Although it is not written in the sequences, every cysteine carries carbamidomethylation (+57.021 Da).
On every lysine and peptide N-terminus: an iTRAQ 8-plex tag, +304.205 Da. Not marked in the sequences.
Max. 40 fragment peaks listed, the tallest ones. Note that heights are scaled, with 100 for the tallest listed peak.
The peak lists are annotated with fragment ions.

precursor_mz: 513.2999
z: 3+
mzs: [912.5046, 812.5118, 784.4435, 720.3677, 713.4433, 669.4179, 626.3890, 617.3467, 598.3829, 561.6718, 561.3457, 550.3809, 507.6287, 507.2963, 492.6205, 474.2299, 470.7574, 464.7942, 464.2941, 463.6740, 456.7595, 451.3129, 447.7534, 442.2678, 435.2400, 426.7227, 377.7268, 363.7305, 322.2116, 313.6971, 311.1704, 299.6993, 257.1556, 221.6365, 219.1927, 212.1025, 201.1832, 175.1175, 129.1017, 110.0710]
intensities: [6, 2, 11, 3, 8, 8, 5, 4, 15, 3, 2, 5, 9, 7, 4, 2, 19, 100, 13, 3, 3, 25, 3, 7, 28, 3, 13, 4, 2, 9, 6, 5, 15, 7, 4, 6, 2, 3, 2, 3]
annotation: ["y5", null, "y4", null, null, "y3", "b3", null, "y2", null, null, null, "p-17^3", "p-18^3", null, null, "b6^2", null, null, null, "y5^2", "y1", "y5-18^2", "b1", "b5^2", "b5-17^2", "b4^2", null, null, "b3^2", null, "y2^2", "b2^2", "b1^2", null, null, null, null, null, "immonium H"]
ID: HALQDAFK
How sure: secure, 99%
Other candidates: nothing close
Chemical formula: C56[13C]14H112N18[15N]2O18
Error: -6.2 ppm
Matched intensity: 53%
Bond coverage: 7 of 7
Neutral mass: 1536.878 Da
Residues the ladder does not order: none

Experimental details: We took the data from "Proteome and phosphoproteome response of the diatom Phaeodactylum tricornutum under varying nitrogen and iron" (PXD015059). The sample comes from Phaeodactylum tricornutum. Sample conditions: material: cells; fraction: fraction 2. Instrument = LTQ Orbitrap Velos.